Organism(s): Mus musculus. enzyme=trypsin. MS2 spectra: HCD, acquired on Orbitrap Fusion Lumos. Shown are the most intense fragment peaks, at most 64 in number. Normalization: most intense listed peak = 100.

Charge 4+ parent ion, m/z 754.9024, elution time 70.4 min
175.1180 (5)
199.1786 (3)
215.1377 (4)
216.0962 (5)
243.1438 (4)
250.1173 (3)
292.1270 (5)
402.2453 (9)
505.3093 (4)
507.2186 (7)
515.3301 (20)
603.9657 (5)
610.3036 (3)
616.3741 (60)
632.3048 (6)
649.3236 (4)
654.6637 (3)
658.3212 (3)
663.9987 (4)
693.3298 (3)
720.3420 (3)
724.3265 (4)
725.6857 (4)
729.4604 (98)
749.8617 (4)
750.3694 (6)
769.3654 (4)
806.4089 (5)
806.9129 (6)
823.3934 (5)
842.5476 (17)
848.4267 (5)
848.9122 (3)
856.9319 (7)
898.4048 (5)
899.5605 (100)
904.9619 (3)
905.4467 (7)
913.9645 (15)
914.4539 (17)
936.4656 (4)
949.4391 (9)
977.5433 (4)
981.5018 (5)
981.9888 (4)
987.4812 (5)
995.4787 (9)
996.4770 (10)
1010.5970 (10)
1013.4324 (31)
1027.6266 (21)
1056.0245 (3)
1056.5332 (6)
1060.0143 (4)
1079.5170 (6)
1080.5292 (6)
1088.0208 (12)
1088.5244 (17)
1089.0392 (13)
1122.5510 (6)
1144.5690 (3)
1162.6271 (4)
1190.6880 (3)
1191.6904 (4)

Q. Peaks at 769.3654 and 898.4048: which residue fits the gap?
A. Taking the difference yields 129.0394, in agreement with glutamate (E), residue mass 129.0426.

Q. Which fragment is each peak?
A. y(1) +R 175.12; y(3) +NI 402.25; y(4) +L 515.33; y(5) +T 616.37; y(6) +L 729.46; y(7) +I 842.55; y(8) +G 899.56; y(9) +Q 1027.63; y(10) +Y 1190.69; b(2) +NK 243.14; b(5) +M[Oxidation]EI 632.30; b(6) +H 769.37; b(7) +E 898.40; b(8) +D 1013.43; b(8)++ 507.22; b(11)++ +PKF 693.33; b(12)++ +L 749.86; b(13)++ +I 806.41; b(14)++ +T 856.93; b(15)++ +N 913.96; b(16)++ +Y 995.48; b(16)+++ 664.00; b(18)++ +QG 1088.02; b(18)+++ 725.69; b(19)++ +I 1144.57; y(9)-NH3 1010.60; y(9)-H2O++ 505.31; b(8)-CH4SO 949.44; b(14)-NH3++ 848.43; b(15)-H2O++ 904.96; b(15)-NH3++ 905.45; b(18)-NH3++ 1079.52; int. IT 215.14; int. TN 216.10; int. YQ 292.13; b(12)++ M+1 750.37; b(13)++ M+1 806.91; b(18)++ M+1 1088.52; y(10) M+1 1191.69

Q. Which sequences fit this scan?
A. NKM[Oxidation]EIHEDPKFLITNYQGILTLNIR
Probability: 99%